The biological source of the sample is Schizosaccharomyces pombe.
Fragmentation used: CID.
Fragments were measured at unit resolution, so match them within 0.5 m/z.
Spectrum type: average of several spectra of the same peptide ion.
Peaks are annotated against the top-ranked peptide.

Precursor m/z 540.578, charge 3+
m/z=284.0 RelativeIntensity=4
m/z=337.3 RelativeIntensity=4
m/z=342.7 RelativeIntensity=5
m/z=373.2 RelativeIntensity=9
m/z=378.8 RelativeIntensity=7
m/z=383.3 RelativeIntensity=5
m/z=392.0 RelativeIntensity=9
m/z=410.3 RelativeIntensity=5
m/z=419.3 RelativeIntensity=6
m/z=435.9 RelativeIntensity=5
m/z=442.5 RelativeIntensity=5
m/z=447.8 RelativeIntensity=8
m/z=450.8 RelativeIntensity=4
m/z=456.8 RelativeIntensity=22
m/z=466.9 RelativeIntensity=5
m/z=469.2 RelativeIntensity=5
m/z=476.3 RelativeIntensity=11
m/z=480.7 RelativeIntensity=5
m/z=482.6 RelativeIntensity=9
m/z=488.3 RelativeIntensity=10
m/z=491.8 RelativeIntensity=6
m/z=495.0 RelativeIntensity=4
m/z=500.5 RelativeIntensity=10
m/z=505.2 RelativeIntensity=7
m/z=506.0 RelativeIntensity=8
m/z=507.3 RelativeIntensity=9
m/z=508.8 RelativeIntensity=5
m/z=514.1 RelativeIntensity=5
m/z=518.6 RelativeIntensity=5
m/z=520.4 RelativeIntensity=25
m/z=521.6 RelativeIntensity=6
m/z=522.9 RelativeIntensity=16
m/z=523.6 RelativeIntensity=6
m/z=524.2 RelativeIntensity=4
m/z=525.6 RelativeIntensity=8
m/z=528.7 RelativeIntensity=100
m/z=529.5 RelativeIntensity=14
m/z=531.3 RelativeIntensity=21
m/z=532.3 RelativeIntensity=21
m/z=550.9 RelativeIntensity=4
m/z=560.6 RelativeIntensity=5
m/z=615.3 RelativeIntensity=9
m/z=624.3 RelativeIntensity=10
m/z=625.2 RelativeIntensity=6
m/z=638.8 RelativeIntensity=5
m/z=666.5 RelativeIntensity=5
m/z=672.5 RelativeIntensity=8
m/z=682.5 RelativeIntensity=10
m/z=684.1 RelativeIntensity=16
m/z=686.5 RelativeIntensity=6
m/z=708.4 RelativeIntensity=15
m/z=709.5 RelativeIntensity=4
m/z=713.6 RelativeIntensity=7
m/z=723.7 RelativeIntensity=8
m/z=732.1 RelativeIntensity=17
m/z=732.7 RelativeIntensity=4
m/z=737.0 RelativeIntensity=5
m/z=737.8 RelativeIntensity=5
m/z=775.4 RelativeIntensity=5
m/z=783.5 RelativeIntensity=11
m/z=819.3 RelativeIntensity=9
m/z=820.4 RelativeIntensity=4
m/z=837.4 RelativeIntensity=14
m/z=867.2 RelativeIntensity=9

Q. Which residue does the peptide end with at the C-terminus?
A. Lysine, symbol K.

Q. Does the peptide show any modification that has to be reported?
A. No modification to report.

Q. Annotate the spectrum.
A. 342.7 [b7^2], 373.2 [y3], 419.3 [y7^2], 447.8 [b9-H2O^2], 456.8 [b9^2], 500.5 [b10^2], 520.4 [y4], 521.6 [y4 13C], 550.9 [b11^2], 615.3 [b12-H2O^2], 624.3 [b12^2], 684.1 [b7], 708.4 [y6], 709.5 [y6 13C], 783.5 [b8], 837.4 [y7]

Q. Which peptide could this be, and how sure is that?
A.
#1 SHDGSEAVESTFPEK, 99%